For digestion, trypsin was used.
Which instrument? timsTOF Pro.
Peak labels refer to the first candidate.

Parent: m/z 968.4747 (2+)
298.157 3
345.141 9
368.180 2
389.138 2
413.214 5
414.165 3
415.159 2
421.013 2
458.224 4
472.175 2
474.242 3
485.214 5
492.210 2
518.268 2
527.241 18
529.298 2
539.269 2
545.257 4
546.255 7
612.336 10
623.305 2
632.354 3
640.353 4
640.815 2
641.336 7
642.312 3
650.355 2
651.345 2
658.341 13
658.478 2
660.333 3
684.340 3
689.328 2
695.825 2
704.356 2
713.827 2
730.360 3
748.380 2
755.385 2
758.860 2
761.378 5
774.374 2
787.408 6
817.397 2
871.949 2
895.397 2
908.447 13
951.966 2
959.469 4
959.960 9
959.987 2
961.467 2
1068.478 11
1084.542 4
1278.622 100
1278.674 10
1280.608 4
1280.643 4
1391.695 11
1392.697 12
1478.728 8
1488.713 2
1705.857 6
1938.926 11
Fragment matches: {"761.38": "y7+", "908.45": "y8+", "1068.48": "y9+", "1278.62": "y11+", "1391.70": "y12+", "1478.73": "y13+", "1705.86": "y15+", "345.14": "b3+", "458.22": "b4+", "545.26": "b5+", "658.34": "b6+", "787.41": "y14-H2O++", "527.24": "b5-H2O+", "959.47": "precursor-H2O++", "959.96": "precursor-NH3++", "1392.70": "y12+ isotope"}
Candidates:
1. TENLSLPLC(cam)FDVTGDVR	confident
Elemental formula: C83H134N22O29S
Monoisotopic mass: 1934.9408 Da
Precursor mass error: -3.1 ppm
Cleavages seen: 8 of 16
Residues whose order the peaks leave open: T1-E2, P7-L8, D11-R17